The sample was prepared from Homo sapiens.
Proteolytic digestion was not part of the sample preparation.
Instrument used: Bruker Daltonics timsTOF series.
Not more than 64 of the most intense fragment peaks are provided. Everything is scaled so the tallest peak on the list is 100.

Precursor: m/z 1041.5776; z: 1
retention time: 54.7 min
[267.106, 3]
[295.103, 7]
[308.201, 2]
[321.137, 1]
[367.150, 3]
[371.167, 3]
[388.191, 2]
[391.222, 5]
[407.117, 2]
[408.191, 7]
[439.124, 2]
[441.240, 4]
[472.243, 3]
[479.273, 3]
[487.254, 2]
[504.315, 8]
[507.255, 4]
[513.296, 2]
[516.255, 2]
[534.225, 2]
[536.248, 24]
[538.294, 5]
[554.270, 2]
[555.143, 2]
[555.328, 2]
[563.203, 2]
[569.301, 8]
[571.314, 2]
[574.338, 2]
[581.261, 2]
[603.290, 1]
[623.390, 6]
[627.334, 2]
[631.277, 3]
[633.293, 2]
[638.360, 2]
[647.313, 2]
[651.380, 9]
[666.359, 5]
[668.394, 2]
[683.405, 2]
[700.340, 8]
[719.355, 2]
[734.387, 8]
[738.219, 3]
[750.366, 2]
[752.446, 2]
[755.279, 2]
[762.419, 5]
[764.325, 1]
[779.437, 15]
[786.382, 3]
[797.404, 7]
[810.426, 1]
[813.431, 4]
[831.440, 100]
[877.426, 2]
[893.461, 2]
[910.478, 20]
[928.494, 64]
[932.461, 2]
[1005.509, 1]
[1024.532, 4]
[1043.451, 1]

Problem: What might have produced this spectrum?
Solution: LPPPVFQML, probability 99%

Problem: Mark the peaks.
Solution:
308.201 b3
441.240 internal PPVF
504.315 b5
538.294 internal PPPVF
569.301 internal PPVFQ
603.290 internal PVFQM
623.390 a6
651.380 b6
666.359 internal PPPVFQ
700.340 internal PPVFQM
734.387 y6
762.419 b7-NH3
779.437 b7
831.440 y7
893.461 b8-NH3
910.478 b8
928.494 y8
1024.532 parent-NH3
Probable second peptide in the scan: MYLVPAAMF, 1+, precursor 1042.51. Ions: b3 408.191, b4 507.255, y5 536.248, b8 877.426